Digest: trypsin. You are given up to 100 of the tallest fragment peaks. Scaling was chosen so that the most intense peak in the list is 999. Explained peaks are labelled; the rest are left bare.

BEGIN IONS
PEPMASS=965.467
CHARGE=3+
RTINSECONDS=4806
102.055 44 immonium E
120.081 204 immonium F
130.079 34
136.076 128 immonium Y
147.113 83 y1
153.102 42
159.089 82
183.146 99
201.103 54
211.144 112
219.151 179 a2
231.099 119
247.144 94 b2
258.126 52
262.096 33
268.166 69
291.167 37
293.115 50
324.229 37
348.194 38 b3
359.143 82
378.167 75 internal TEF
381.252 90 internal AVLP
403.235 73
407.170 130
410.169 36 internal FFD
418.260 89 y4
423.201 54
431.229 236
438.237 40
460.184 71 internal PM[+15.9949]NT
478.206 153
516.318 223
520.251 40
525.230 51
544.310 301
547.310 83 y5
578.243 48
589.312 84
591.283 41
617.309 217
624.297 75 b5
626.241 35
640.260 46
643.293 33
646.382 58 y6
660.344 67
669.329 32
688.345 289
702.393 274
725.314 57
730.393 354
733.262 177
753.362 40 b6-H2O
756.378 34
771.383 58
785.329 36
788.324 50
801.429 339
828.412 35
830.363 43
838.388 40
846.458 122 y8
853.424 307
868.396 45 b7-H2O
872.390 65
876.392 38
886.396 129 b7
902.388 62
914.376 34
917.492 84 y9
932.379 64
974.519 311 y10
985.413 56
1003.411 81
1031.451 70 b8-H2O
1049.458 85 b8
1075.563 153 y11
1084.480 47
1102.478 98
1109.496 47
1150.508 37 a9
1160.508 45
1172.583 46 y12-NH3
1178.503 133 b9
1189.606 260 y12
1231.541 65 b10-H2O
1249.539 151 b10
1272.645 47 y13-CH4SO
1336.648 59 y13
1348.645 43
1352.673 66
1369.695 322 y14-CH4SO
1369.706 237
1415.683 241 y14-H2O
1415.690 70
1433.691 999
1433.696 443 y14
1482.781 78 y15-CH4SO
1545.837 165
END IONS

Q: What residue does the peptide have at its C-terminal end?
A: K = lysine.

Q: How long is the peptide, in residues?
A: It has 26 residues.

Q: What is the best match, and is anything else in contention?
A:
1. FVTEFFDYEAVLPM[+15.9949]NTGAEAVESALK (confident)

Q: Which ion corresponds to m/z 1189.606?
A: The annotation at m/z 1189.606 is y12, which stands for the last 12 residues (NTGAEAVESALK), charge 1+.

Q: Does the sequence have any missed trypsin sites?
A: No, none.

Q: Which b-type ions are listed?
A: b2, b3, b5, b7, b8, b9 and b10.

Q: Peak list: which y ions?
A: y1, y4, y5, y6, y8, y9, y10, y11, y12, y13 and y14.